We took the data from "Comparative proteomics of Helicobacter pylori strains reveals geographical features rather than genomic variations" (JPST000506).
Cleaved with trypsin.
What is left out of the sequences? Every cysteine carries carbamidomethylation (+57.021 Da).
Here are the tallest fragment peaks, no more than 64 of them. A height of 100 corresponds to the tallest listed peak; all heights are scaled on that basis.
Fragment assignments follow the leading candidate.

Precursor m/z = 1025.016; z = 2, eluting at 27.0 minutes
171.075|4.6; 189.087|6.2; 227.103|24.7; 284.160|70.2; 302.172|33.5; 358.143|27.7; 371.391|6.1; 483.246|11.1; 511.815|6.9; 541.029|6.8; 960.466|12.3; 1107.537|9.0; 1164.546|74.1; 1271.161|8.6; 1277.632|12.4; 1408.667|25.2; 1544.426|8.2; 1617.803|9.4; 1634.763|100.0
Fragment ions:
| m/z | ion |
|---|---|
| 483.246 | y4 |
| 960.466 | y8 |
| 1107.537 | y9 +F |
| 1164.546 | y10 +G |
| 1277.632 | y11 +I |
| 1408.667 | y12 +M |
| 1634.763 | y14 +PE |
| 189.087 | b2 +ST |
| 302.172 | b3 +I |
| 171.075 | b2-18 |
| 284.160 | b3-18 |
| 227.103 | PE internal |
| 358.143 | PEM internal |
Possible sequences:
#1 STILPEMIGFTYNVHNGR [0.99]
Mods: none | Molecular formula: C91H141N25O27S | Monoisotopic mass: 2048.0149 Da | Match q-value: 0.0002 | Source protein: Small ribosomal subunit protein uS19 (rpsS, P56026) | Location: 38-55 | Measured neutral mass: 2048.017 Da | Stretches of unproven order: S1-T2, P5-E6, T11-V14, H15-R18